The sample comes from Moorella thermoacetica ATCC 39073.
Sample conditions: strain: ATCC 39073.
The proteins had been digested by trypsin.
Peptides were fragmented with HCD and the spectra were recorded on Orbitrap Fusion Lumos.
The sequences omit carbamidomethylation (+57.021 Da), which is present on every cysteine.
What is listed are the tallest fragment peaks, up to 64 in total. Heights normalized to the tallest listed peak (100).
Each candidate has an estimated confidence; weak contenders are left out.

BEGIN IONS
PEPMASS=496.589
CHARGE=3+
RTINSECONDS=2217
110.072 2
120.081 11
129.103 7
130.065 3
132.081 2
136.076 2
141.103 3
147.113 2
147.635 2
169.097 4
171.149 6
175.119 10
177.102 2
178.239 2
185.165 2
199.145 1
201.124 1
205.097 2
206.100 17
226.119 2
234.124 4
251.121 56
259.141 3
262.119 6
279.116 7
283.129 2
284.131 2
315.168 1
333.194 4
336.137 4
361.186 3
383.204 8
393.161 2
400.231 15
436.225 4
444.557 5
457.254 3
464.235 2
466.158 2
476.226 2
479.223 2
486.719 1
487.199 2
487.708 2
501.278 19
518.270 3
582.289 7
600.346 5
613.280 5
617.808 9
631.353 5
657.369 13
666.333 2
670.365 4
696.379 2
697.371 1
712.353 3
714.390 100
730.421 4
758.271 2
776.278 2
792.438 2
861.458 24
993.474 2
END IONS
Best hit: GVPAGLGSHVHWDR
Match confidence: 90%
Not ruled out: -
Mods: none
Chemical formula: C66H98N22O18
Share of listed intensity explained: 12%
Backbone bonds with an ion: 8 of 13
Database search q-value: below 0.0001
Precursor neutral mass: 1486.745 Da
Order not fixed by the main ion series: G1-V2, G5-L6, G7-H9, W12-D13
Explained peaks:
175.119 y1
476.226 y3
613.280 y4
712.353 y5
993.474 y8
582.289 y10^2+
617.808 y11^2+
666.333 y12^2+
444.557 y12^3+
129.103 a2
110.072 Imm-H
Apparently also in the isolation window: NFVLGQTGR/2 at m/z 496.27, with b2 262.119, b3 361.186, y5 518.270, y6 631.353, y7 730.421